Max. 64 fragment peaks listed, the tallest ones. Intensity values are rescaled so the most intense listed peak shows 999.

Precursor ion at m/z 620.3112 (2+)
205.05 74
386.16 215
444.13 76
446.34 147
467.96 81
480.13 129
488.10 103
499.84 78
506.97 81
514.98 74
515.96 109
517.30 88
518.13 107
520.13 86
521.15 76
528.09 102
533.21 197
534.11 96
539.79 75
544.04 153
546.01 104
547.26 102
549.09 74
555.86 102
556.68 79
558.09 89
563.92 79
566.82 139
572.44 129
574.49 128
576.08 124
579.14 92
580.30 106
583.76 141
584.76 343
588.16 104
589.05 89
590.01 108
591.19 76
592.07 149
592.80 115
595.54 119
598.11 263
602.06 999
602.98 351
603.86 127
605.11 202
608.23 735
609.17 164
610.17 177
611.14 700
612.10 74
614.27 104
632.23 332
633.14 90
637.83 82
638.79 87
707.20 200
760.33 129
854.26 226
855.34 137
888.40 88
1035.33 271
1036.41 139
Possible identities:
  NTAVFVQQFW	99%
PTMs: none | Elemental formula: C60H82N14O15 | Theoretical neutral mass: 1238.6084 Da | Precursor mass error: -0.5 ppm | Backbone bonds with an ion: 6 of 9 | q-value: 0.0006 | Protein: Putative glycosyltransferase WbbK (wbbK, P37751) | Precursor neutral mass: 1238.608 Da | Cleavage: one end was not made by the enzyme | Order taken from the database: N1-V4
Annotation: y1 at 205.05 | b4 at 386.16 | y3 at 480.13 | b5 at 533.21 | y4 at 608.23 | y4 M+1 at 609.17 | precursor-H2O++ at 611.14 | b6-H2O at 614.27 | b6 at 632.23 | b6 M+1 at 633.14 | y5 at 707.20 | b7 at 760.33 | y6 at 854.26 | y6 M+1 at 855.34 | b8 at 888.40 | b9 at 1035.33 | b9 M+1 at 1036.41

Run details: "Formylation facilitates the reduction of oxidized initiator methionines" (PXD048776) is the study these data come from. The sample was sourced from Escherichia coli. Sample details: method: C18 nanoLC, Orbitrap Fusion Lumos, positive mode, DDA CID. The protein sample was treated with trypsin for digestion. The technique used to fragment the peptides was CID. Low-resolution MS/MS; allow 0.5 m/z on fragment masses.